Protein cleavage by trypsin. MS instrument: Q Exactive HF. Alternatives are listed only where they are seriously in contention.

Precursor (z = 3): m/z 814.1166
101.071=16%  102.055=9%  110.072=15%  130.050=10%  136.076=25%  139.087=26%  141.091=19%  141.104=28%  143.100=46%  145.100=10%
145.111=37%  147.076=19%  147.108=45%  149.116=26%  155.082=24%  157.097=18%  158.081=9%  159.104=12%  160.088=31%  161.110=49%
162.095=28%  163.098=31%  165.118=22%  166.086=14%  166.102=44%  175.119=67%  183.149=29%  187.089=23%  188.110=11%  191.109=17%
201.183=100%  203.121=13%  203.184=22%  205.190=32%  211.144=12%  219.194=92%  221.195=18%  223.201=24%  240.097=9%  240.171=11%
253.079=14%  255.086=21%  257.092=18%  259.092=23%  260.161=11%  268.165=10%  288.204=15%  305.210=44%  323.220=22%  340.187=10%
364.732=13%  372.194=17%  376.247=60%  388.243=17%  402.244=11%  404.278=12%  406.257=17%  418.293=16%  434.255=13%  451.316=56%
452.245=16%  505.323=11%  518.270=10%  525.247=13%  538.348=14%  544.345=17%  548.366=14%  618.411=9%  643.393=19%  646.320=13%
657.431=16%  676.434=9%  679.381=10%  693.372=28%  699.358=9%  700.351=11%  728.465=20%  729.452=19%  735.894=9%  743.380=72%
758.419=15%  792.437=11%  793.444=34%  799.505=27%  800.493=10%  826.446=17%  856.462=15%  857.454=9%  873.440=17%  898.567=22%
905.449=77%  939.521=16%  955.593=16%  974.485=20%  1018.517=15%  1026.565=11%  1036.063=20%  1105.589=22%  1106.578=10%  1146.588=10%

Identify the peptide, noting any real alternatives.
(+304.21)-APAIAAVGPIEQLPDYNQIR [high]

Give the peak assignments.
{"175.119": "y1", "288.204": "y2", "693.372": "y5", "905.449": "y7", "1018.517": "y8", "1146.588": "y9", "743.380": "y12²⁺", "376.247": "b1", "544.345": "b3", "657.431": "b4", "728.465": "b5", "799.505": "b6", "898.567": "b7", "955.593": "b8", "268.165": "internal GPI", "340.187": "internal PIE", "101.071": "immonium Q", "102.055": "immonium E", "136.076": "immonium Y"}